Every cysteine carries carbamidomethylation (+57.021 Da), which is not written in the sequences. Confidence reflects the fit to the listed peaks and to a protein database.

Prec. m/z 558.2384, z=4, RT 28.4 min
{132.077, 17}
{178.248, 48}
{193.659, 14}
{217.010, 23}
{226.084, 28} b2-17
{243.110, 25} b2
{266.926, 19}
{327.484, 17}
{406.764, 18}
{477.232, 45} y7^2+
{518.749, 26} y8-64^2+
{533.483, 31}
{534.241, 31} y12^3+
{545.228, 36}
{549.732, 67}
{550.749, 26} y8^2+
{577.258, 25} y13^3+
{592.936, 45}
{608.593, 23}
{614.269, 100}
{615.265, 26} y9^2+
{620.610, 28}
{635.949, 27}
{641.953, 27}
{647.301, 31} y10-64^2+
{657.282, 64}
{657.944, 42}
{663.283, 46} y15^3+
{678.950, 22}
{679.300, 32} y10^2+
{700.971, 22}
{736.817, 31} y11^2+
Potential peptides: {"NQEEEKDQEM(+15.99)NYEESRR": "confident, 99%"}
Precursor error: +0.2 ppm
Intensity explained: 35%
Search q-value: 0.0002
Source protein: Vitellogenin-6 (vit-6, P18948)
Position in protein: 1533-1549
Organism: Caenorhabditis elegans
Order not shown by the fragments: N1-Q2, N11-R17

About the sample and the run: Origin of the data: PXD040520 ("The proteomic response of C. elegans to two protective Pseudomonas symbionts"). Organism(s): Caenorhabditis elegans. Conditions of this sample: material: whole body; genotype: wild type; treatment: Pseudomonas lurida MYb11; time: 12 h post L4 (young adult); medium: peptone-free medium plates. Proteins were cut into peptides with trypsin. Instrument used: Orbitrap Fusion Lumos. Fragmentation used: HCD.